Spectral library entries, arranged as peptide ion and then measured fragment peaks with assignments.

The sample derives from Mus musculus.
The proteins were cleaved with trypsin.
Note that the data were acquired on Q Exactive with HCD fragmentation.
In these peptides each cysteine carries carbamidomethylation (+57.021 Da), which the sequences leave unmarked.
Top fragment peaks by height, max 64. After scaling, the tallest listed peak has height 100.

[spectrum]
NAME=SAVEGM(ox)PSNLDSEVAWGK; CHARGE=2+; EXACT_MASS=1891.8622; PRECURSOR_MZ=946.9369
        Peak m/z    Intensity [%]       Annotation
         131.081                6               a2
         159.514                7
         171.441                6
         175.118                9
         183.002                7
         194.368                6
         204.133               33               y2
         213.122                8
         229.117                9           int VE
         231.707                6
         258.144               15               b3
         269.158                7
         298.346                7
         302.879               57
         316.095               12  int EGM(ox)-H2O
         334.106               19      int EGM(ox)
         339.820                8
         385.118                6
         387.188               10               b4
         390.213               24               y3
         412.219                9         int PSNL
         426.195                8           b5-H2O
         433.174                7     int VEGM(ox)
         453.467                6
         456.152               11
         461.249               32               y4
         474.164               14
         492.174               10
         527.245               25         b6-CH4SO
         560.316                9               y5
         646.697                8
         651.821                8            y12^2
         659.781                7
         687.938               25
         689.364                9               y6
         725.313               10
         743.315               15
         747.359                8
         776.394               17               y7
         842.387               11
         891.418               12               y8
         913.420               12
         914.947               12
         915.437                9
        1061.494               10
        1204.778                7
        1279.202                7
        1284.627                9          y12-H2O
        1302.632              100              y12
        1506.680               12              y14
        1942.784                8
Confidence: secure, 99%

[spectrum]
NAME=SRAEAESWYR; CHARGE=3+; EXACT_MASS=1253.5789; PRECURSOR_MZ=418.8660
        Peak m/z    Intensity [%]       Annotation
         102.055               68       E immonium
         110.071               11
         120.080               34
         129.065                6
         129.102               37
         130.049               16
         130.065               23
         130.086               12
         132.081               11
         136.075               28       Y immonium
         147.112               15
         155.117                6
         158.059               13
         158.092               15             b3^2
         159.091               46       W immonium
         166.053               30
         171.076                6
         173.091                8        int AE-CO
         173.127               11
         175.086               51
         175.118               54               y1
         187.085                8
         187.143               30
         201.086               14           int AE
         204.847               23
         204.859               14
         206.091                8
         211.086                5
         215.138                8
         227.113               22           b2-NH3
         235.129                6
         244.140               16               b2
         245.164               11
         246.123               20        int SW-CO
         254.121               20         y3-NH3^2
         258.144               10
         273.159                6
         274.118               16           int SW
         276.154                8
         287.182                7               a3
         302.882                7
         315.179               11               b3
         320.196                6
         321.155               27           y2-NH3
         338.181               88               y2
         345.103               13
         390.197                7
         416.224               30               a4
         444.219              100               b4
         487.261               30               a5
         497.243               10           b5-H2O
         515.256               76               b5
         524.260               50               y3
         537.267               14
         559.234                9
         611.292               79               y4
         616.304               17               a6
         644.297               31               b6
         703.332                9               a7
         704.319                6
         713.321                9           b7-H2O
         722.323               20           y5-H2O
         731.331                8               b7
         740.332               12               y5
Confidence: secure, 99%